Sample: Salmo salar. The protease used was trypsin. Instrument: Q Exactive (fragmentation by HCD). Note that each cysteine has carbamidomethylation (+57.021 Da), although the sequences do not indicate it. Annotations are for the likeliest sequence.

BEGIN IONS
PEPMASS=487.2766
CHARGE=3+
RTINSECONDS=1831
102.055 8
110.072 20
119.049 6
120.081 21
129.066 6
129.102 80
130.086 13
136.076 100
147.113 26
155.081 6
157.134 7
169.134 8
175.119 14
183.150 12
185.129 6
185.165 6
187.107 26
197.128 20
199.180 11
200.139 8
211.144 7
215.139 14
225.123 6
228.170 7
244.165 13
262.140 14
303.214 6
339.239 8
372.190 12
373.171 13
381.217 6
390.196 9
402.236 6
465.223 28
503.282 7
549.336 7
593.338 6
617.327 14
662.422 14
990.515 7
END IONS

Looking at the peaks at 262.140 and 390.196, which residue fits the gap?
Gap: 128.056 | Match: glutamine (Q) | Residue mass: 128.059

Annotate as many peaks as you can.
y1 147.113
y2 262.140
y3 390.196
y4 503.282
y5 617.327
y8 990.515
y1-H2O 129.102
y1-NH3 130.086
y3-H2O 372.190
y3-NH3 373.171
b2-H2O 225.123
b5-H2O 549.336
b6-H2O 662.422
a1 102.055
a2 215.139
internal PL-CO 183.150
internal PL 211.144
internal VK 228.170
internal KPL 339.239
immonium Y 136.076

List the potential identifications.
{"ELVKPLYNIQDK": "very strong, 99%"}

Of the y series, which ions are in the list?
y1, y2, y3, y4, y5 and y8.